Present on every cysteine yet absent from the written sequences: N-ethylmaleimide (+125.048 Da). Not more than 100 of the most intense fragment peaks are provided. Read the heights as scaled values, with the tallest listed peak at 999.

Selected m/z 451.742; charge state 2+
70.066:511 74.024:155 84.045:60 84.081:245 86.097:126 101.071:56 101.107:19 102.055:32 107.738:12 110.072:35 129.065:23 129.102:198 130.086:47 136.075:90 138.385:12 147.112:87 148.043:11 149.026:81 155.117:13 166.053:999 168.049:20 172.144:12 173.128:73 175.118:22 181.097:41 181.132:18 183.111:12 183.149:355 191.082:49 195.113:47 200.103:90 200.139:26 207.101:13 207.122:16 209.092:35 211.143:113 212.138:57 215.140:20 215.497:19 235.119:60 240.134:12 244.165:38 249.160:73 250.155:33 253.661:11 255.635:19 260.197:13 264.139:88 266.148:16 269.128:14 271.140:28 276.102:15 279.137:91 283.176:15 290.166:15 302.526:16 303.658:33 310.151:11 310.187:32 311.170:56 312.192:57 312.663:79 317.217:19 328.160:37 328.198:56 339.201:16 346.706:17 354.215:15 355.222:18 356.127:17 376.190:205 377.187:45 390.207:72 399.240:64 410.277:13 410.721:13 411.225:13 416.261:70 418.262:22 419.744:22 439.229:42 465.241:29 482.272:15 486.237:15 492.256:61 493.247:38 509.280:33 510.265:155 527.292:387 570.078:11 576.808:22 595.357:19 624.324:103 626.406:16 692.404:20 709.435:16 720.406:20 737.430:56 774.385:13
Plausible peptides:
#1 KAQAQPIM(ox) [99%]
Modified residues: oxidation on M8 | Elemental formula: C38H67N11O12S | Monoisotopic mass: 901.4691 Da | Bonds covered: 7 of 7 | Residues whose order the peaks leave open: none
Assignments: 166.05 -> y1, 70.07 -> imm P, 527.29 -> b5, 183.15 -> int. PI-CO, 84.08 -> imm K-NH3, 376.19 -> y3, 510.27 -> b5-NH3, 86.10 -> imm L/I, 211.14 -> int. PI, 279.14 -> y2, 200.10 -> int. AQ, 399.24 -> b4, 84.05 -> imm Q-NH3, 312.19 -> y3-CH4SO, 311.17 -> b3-NH3, 737.43 -> b7, 328.20 -> b3, 101.07 -> imm Q, 328.16 -> int. QAQ, 509.28 -> b5-H2O, 310.19 -> b3-H2O, 102.06 -> y1-CH4SO, 271.14 -> int. AQA, 200.14 -> b2, 419.74 -> precursor-CH4SO²⁺, 215.14 -> y2-CH4SO, 720.41 -> b7-NH3, 255.64 -> b5-NH3²⁺, 101.11 -> a1, 709.44 -> a7, 339.20 -> int. QPI, 486.24 -> y4-H2O, 774.39 -> y7, 183.11 -> b2-NH3, 172.14 -> a2, 148.04 -> y1-H2O

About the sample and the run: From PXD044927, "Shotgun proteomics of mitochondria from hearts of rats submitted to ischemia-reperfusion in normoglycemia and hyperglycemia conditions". Sample from Rattus norvegicus. Peptides were produced with trypsin as the protease. The data come from Q Exactive HF.